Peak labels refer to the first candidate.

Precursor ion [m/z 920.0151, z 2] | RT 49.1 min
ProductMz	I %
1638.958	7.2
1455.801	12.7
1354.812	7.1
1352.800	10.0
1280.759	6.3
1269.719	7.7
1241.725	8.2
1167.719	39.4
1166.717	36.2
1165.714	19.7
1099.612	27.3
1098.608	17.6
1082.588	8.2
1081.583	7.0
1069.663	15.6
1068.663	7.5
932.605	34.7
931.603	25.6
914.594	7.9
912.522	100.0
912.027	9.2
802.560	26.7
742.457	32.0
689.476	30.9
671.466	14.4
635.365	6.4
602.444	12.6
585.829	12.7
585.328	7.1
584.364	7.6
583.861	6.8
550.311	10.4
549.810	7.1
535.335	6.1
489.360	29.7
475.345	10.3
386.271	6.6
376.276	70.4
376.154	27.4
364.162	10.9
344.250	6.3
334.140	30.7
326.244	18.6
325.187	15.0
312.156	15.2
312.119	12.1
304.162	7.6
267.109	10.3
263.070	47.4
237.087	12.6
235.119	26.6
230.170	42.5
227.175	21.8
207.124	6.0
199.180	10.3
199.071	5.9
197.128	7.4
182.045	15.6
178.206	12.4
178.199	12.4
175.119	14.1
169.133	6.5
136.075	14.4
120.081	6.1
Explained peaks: y1 (376.276), y2 (489.360), y3 (602.444), y4 (689.476), y5 (802.560), y6 (931.603), y7 (1068.663), y8 (1165.714), b2 (263.070), b3 (376.154), y4-H2O (671.466), b2-CH4SO (199.071), b3-CH4SO (312.156), internal-PHE (364.162), whole tag (230.170)
Match: DM[+15.9949]LLANPHELSLLK[+229.1629]
Estimated confidence: 0.99
Next best: none close
PTMs: oxidation on M2 and a TMT 6/10/11-plex tag on K14; Calculated mass: 1838.0175 Da; Matched intensity: 34%; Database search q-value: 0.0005; Protein match: Protein DDI1 homolog 2 (Ddi2, A2ADY9); Protein positions: 140-153; Protein's organism: Mus musculus; Measured neutral mass: 1838.016 Da

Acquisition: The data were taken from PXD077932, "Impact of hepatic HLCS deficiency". Species sampled: Mus musculus. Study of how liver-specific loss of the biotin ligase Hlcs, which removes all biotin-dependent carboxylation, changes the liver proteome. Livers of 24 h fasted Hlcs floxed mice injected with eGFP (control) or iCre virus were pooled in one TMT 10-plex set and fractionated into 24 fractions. The sample: run type: fraction series; material: liver; genotype: Hlcs floxed; time: 24 h fasted; tmt mix: eGFP-injected control and iCre-injected Hlcs liver knockout; fraction: 1. The digestion used trypsin. Mass spectrometer: Orbitrap Fusion Lumos. Fragmentation method: HCD.